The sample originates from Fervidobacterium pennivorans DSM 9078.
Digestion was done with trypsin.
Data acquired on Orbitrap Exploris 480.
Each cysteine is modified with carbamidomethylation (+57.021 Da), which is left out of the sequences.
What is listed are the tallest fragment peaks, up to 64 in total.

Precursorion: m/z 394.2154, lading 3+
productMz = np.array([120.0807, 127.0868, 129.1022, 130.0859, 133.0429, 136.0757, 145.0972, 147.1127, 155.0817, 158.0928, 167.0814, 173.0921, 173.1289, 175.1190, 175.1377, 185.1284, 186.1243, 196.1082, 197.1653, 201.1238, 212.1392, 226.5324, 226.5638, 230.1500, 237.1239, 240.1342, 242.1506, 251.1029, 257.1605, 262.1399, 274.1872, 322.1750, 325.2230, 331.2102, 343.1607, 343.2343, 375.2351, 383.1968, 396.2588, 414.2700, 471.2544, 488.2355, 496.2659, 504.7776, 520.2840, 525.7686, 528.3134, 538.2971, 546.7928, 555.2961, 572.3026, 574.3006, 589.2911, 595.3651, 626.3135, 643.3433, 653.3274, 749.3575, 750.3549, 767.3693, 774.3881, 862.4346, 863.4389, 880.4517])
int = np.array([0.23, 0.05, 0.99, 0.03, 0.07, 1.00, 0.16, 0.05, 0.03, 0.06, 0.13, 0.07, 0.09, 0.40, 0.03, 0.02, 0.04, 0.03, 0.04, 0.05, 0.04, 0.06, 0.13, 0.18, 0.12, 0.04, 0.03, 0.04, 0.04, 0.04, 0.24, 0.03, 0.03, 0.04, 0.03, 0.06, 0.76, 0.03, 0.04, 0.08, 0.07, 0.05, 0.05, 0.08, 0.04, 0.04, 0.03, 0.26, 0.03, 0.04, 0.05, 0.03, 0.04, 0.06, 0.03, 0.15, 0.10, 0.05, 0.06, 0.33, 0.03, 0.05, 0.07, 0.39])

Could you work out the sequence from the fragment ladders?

Precursor record: m/z 394.2154 | charge 3+ | neutral mass 1179.624 Da.

We read the y series from the C-terminus, starting from water plus a proton (19.018):
y1 175.1190: +156.1012 = R
y2 274.1872: +99.0682 = V
y3 375.2351: +101.0479 = T
y4 538.2971: +163.0620 = Y
y5 653.3274: +115.0303 = D
y6 767.3693: +114.0419 = N
y7 880.4517: +113.0824 = L/I
Delta (MH+ - last y): 300.18 = an open gap

b ladder (N-terminus first), start = proton (1.007):
b2 173.0921: +172.0848 = a gap that fits A + T (order open)
b4 414.2700: +241.1779 = a gap that fits K + L/I (order open)
b5 528.3134: +114.0434 = N
b6 643.3433: +115.0299 = D

Given the precursor mass, the b ion at 173.0921 and the y ion at 880.4517 break bonds that are 128.10 apart: K

So far the sequence reads <gap 172.0848>KLNDYTVR, with masses in place of the unread parts. Each L may be isoleucine.

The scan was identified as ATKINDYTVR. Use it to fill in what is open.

- AT: calculated 172.085, observed 172.0848
Its calculated mass is 1179.625 Da, and the precursor gives 1179.624.

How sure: 99%
Fragment annotation:
- 136.0757: immonium Y
- 145.0972: a_2
- 155.0817: b_2-18
- 158.0928: y_1-17
- 173.0921: b_2
- 173.1289: internal TV-28
- 175.1190: y_1
- 201.1238: internal TV
- 212.1392: internal TK-18
- 230.1500: internal TK
- 257.1605: y_2-17
- 274.1872: y_2
- 322.1750: b_6^2
- 325.2230: internal TKI-18
- 343.1607: internal IND
- 343.2343: internal TKI
- 375.2351: y_3
- 396.2588: b_4-18
- 414.2700: b_4
- 471.2544: internal KIND
- 496.2659: y_8-17^2
- 504.7776: y_8^2
- 520.2840: y_4-18
- 528.3134: b_5
- 538.2971: y_4
- 546.7928: y_9-17^2
- 555.2961: y_9^2
- 626.3135: b_6-17
- 643.3433: b_6
- 653.3274: y_5
- 749.3575: y_6-18
- 767.3693: y_6
- 862.4346: y_7-18
- 880.4517: y_7